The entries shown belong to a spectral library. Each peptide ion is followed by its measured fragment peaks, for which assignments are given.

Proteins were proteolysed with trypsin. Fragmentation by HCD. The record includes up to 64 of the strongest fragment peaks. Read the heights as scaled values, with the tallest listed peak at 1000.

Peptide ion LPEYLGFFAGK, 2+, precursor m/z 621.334
[1128.574,227] y10
[1031.520,726] y9
[1013.512,124] y9-18
[925.450,34]
[902.477,1000] y8
[873.467,41]
[854.408,44]
[826.414,50]
[739.414,559] y7
[731.394,29]
[721.405,26]
[707.342,119] int. PEYLGF
[699.352,33]
[679.344,63]
[626.330,824] y6
[610.290,36]
[600.319,34]
[592.278,34]
[588.340,45]
[582.292,46]
[569.309,157] y5
[564.790,628] y10^2+
[560.273,60] int. PEYLG
[555.785,105] y10-18^2+
[532.277,32]
[503.251,113] b4
[480.224,32]
[475.256,165] a4
[465.250,28] int. LGFF
[453.250,32]
[445.208,40]
[423.203,62] int. GFFA
[422.240,331] y4
[390.166,460] int. PEY
[388.189,27]
[352.166,144] int. GFF
[340.187,149] b3
[322.176,36] b3-18
[318.180,66] int. LGF
[293.113,66] int. EY
[277.155,38] int. YL
[276.134,29] int. FAG
[275.172,361] y3
[265.119,59] int. EY-28
[249.160,53] int. YL-28
[247.108,29]
[244.130,32]
[233.165,39]
[227.285,27]
[227.270,73]
[227.103,966] int. PE
[211.144,245] b2
[204.134,418] y2
[199.108,537] int. PE-28
[186.124,80] y2-18
[185.128,68]
[183.149,270] a2
[157.134,81]
[147.113,149] y1
[136.076,93] Imm-Y
[130.086,92] y1-17
[129.102,234] y1-18
[120.081,266] Imm-F
[102.055,43] Imm-E
ID confidence: 0.99